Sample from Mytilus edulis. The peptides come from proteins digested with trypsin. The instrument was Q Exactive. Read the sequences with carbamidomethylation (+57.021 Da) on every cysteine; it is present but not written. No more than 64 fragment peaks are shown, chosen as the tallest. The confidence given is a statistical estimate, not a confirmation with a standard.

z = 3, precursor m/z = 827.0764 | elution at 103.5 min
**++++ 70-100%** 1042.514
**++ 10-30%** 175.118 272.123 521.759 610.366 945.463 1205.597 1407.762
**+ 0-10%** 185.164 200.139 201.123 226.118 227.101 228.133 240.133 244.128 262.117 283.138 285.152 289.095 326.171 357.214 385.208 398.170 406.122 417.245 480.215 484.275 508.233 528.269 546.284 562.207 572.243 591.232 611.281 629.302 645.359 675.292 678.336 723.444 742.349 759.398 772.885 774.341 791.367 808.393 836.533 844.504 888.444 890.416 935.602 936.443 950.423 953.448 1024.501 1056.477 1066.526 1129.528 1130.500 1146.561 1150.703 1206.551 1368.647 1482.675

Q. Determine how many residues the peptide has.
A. 22 amino acid residues.

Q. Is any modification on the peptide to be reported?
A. No reportable modification.

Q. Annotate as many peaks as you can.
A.
y1 +R: 175.118
y3 +IE: 417.245
y4 +E: 546.284
y5 +V: 645.359
y6 +N: 759.398
y7 +E: 888.444
y8 +G: 945.463
y9 +P: 1042.514
y9 2+: 521.759
y11 +YY: 1368.647
y12 +N: 1482.675
b3 +GDV: 272.123
b4 +L: 385.208
b5 +V: 484.275
y4-H2O: 528.269
y9-H2O: 1024.501
a3: 244.128
a4: 357.214
int(LN-CO): 200.139
int(VT): 201.123
int(LN): 228.133
int(NGL): 285.152

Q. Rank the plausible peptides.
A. GDVLVTQNGLNYYPGENVEIER [very high]

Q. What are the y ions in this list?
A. y1, y3, y4, y5, y6, y7, y8, y9, y11 and y12.

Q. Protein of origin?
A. RP-L27 (MEDL_9869, A0A8S3QHF5), residues 75 to 96.

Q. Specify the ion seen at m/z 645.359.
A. The ion observed at m/z 645.359 is y5. It represents the last 5 residues (VEIER), charge 1+.

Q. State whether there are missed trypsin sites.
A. The peptide contains none.